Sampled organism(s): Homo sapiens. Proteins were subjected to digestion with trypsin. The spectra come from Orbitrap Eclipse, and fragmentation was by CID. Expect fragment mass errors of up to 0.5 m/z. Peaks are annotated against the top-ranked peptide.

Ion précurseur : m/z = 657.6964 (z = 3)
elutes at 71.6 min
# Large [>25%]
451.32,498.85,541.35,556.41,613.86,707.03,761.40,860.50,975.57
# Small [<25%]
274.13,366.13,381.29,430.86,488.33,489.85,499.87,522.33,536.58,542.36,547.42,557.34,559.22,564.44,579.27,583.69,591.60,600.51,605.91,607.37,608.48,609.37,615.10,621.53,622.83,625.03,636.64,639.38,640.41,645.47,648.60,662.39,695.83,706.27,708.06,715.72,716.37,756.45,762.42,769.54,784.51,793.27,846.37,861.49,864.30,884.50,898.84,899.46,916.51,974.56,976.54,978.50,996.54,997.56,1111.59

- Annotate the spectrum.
  541.35 is y5, 640.41 is y6, 784.51 is y8, 899.46 is y9, 996.54 is y10, 498.85 is y10^2, 1111.59 is y11, 556.41 is y11^2, 605.91 is y12^2, 769.54 is y15^2, 662.39 is b3, 761.40 is b4, 381.29 is b4^2, 860.50 is b5, 430.86 is b5^2, 975.57 is b6, 622.83 is b9^2, 715.72 is b11^2, 978.50 is y10-18, 489.85 is y10-18^2, 613.86 is b9-18^2, 707.03 is b11-18^2, 547.42 is b2 or y11-18^2, 542.36 is y5 iso1, 762.42 is b4 iso1, 861.49 is b5 iso1, 976.54 is b6 iso1, 997.56 is y10 iso1

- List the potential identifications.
  [TMTpro]-ELDVVDPDGSVPVGLR - 0.99

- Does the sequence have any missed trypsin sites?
  Zero.

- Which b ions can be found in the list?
  b3, b4, b5, b6, b9 and b11.

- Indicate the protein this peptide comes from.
  Leiomodin-1 (LMOD1, P29536), residues 35 to 50.

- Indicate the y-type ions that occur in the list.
  y5, y6, y8, y9, y10, y11, y12 and y15.